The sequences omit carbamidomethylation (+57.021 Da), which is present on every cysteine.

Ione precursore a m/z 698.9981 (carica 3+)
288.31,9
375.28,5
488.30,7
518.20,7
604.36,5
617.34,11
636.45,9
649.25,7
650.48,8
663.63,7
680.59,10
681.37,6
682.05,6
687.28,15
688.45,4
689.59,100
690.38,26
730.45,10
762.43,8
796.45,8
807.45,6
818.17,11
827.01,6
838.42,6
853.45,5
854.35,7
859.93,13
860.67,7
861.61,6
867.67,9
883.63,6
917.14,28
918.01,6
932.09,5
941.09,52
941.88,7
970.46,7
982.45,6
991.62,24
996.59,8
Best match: ITDLEHFQEGECYVVAGK (confidence 99%)
Chemical formula: C92H139N23O31S | Monoisotopic mass: 2093.9728 Da | Precursor mass error: -0.2 ppm | Intensity explained: 31% | Bond coverage: 8 of 17 | Order not fixed by the main ion series: H6-E9, G10-E11, Y13-K18
Peak assignments: 636.45: y6, 796.45: y7 +C, 982.45: y9 +GE, 762.43: y13^2, 827.01: y14^2 +E, 883.63: y15^2 +L, 941.09: y16^2 +D, 991.62: y17^2 +T, 650.48: b11^2, 730.45: b12^2 +C, 838.42: b7-H2O, 818.17: y14-H2O^2 or y14-NH3^2

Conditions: In terms of species, the sample is from Magallana gigas. Experimental condition: material: gill mitochondria; extract: phosphoprotein-enriched mitochondrial proteins. enzyme=trypsin. Fragment m/z values are accurate only to about 0.5.